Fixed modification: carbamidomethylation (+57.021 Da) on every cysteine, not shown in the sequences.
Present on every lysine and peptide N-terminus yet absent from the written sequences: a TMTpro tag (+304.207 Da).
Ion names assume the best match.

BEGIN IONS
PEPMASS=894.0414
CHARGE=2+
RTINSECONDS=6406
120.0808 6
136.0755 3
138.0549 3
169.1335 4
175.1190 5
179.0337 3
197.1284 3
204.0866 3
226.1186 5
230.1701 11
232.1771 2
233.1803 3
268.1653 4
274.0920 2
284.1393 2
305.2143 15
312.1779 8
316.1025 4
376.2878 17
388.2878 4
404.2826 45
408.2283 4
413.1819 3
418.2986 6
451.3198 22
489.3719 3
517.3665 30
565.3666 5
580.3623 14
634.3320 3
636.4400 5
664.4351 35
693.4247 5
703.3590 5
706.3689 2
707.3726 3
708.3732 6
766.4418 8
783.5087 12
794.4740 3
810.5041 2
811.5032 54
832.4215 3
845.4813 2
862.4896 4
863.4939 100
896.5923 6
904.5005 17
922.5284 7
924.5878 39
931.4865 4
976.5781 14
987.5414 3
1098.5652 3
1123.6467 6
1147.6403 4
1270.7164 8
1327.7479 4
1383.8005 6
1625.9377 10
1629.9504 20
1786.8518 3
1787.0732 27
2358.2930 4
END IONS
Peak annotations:
451.3198: y1
580.3623: y2
766.4418: y3
863.4939: y4
976.5781: y5
1123.6467: y6
1270.7164: y7
1383.8005: y8
404.2826: b1
517.3665: b2
664.4351: b3
811.5032: b4
924.5878: b5
845.4813: y4-H2O
376.2878: a1
489.3719: a2
636.4400: a3
783.5087: a4
896.5923: a5
1787.0732: precursor
284.1393: PW internal
408.2283: IFF internal
413.1819: PWE internal
120.0808: F immonium
305.2143: intact tag
Putative IDs: {"VIFFLPWEK": "99%"}
Precursor neutral mass: 1786.068 Da

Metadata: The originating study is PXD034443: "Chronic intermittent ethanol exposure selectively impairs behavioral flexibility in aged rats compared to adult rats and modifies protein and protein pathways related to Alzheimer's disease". Source organism: Rattus norvegicus. Sample details: material: hippocampus; time: young adult (8 weeks old at start); tmt mix: ethanol gavage and water gavage rats; fraction: 5. The protease used was trypsin. Data were collected on Q Exactive HF.